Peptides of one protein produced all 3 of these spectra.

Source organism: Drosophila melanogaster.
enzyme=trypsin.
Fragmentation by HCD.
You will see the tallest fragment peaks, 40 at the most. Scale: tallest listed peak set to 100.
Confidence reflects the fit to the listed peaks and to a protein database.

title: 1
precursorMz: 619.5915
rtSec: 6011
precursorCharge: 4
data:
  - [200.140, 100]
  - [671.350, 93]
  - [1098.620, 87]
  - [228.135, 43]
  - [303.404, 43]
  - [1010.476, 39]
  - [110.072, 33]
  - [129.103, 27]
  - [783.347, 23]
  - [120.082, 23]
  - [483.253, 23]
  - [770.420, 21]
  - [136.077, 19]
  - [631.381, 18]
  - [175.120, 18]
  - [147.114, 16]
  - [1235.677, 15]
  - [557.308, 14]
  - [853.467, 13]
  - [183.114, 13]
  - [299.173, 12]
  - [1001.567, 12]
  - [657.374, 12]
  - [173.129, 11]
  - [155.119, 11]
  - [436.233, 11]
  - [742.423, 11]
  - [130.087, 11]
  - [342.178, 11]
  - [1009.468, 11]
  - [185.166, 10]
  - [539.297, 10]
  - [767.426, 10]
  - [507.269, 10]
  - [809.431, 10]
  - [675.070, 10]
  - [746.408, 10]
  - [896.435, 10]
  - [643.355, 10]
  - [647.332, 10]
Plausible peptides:
1) RLEGTNVTANALHPGVVDTEIIR (secure, 99%)
Labelled peaks:
110.072  H immonium
175.120  y1
299.173  internal-NAL
436.233  b8(2+)
539.297  b5-H2O
557.308  b5
631.381  y5
643.355  a6
671.350  b6
742.423  a7
746.408  y6
767.426  y14(2+)
770.420  b7
853.467  y16(2+)
1001.567  y9
1098.620  y10
1235.677  y11

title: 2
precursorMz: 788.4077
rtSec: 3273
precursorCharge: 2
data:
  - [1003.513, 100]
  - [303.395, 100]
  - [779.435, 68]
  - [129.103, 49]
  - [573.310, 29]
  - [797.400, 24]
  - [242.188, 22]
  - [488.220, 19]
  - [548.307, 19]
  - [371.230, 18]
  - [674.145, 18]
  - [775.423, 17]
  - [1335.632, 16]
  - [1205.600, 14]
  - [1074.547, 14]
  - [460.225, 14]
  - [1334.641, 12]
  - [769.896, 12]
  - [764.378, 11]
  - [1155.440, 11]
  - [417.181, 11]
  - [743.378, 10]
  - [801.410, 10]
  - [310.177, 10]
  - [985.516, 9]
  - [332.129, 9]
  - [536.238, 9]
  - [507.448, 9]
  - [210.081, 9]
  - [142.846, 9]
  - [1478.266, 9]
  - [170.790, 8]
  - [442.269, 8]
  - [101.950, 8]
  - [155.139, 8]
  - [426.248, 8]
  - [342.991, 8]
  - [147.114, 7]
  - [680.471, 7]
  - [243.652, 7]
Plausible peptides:
1) LKEMAPAATDTQTAK (secure, 99%)
Labelled peaks:
129.103  y1-H2O
147.114  y1
242.188  b2
332.129  internal-EMA
371.230  b3
460.225  internal-KEMA
548.307  y5
573.310  b5
764.378  y7
1003.513  y10
1074.547  y11
1205.600  y12
1334.641  y13

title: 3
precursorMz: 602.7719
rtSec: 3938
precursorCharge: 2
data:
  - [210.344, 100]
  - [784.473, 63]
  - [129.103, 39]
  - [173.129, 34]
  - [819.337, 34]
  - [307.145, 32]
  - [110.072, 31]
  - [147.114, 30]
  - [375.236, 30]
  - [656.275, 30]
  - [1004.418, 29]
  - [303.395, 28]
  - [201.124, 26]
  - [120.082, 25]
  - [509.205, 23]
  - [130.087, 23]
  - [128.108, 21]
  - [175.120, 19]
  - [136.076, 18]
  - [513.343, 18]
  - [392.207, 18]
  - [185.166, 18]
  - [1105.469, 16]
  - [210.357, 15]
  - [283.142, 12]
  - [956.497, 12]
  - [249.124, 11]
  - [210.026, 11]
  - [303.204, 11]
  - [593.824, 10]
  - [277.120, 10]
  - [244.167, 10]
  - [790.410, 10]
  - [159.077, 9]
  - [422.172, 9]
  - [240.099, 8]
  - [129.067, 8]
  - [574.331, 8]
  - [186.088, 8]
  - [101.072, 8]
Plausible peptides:
1) VTGQYFSDC(+57.02)K (secure, 99%)
Labelled peaks:
101.072  Q immonium
120.082  F immonium
129.103  y1-H2O
130.087  y1-NH3
136.076  Y immonium
147.114  y1
173.129  a2
201.124  b2
307.145  y2
422.172  y3
509.205  y4
656.275  y5
819.337  y6
1004.418  y8
1105.469  y9

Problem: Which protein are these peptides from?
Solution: NADP-retinol dehydrogenase (CG30491;CG30495, Q7JUS1).

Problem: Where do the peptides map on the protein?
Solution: RLEGTNVTANALHPGVVDTEIIR (223-245), VTGQYFSDCK (289-298), LKEMAPAATDTQTAK (299-313).

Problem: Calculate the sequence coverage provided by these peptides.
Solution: 48 of its 331 residues (15%).